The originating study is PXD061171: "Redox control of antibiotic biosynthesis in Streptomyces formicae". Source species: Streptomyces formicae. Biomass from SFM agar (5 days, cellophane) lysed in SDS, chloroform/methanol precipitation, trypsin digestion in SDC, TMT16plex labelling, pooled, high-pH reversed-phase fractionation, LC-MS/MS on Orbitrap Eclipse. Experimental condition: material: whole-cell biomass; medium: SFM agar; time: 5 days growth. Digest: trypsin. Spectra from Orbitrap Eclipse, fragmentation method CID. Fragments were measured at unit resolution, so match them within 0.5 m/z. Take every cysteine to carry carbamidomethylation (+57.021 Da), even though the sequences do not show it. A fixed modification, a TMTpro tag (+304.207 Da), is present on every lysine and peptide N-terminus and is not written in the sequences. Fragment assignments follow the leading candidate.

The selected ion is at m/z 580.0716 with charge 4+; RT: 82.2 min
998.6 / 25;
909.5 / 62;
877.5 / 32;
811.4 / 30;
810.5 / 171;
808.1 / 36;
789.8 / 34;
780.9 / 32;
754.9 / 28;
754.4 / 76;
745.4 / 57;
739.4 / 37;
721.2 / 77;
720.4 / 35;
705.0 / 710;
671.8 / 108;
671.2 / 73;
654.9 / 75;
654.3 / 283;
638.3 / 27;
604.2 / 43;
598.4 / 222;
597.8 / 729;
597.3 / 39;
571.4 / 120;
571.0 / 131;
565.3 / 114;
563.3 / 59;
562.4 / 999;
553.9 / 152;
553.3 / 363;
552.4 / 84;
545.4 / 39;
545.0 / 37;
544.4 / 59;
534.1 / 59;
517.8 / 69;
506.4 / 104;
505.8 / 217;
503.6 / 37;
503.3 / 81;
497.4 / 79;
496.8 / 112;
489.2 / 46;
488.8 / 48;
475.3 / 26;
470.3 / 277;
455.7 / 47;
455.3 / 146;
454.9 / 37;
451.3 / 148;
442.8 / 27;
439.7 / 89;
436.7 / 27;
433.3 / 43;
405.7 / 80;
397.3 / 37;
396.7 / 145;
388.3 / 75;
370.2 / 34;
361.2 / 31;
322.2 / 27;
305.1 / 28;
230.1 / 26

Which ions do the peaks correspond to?
451.3 → y1 +K
565.3 → y3 +GG
439.7 → y6(2+) +PTD
517.8 → y7(2+) +R
597.8 → y8(2+) +C
654.3 → y9(2+) +L
705.0 → y10(2+) +T
470.3 → y10(3+)
638.3 → b2 +WF
739.4 → b3 +T
810.5 → b4 +A
909.5 → b5 +V
455.3 → b5(2+)
505.8 → b6(2+) +T
562.4 → b7(2+) +L
720.4 → b9(2+) +CR
433.3 → y1-H2O
553.3 → b7-H2O(2+)
811.4 → b4 iso1

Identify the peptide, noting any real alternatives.
WFTAVTLCRPTDGGK
Confidence: firm, 99%

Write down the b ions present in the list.
b2, b3, b4, b5, b6, b7 and b9.

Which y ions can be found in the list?
y1, y3, y6, y7, y8, y9 and y10.

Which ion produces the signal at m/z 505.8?
m/z 505.8: b6(2+), the first 6 residues (WFTAVT), charge 2+.

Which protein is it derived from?
Polyketide cyclase/dehydrase (KY5_0844, A0A291Q2N0), residues 47 to 61.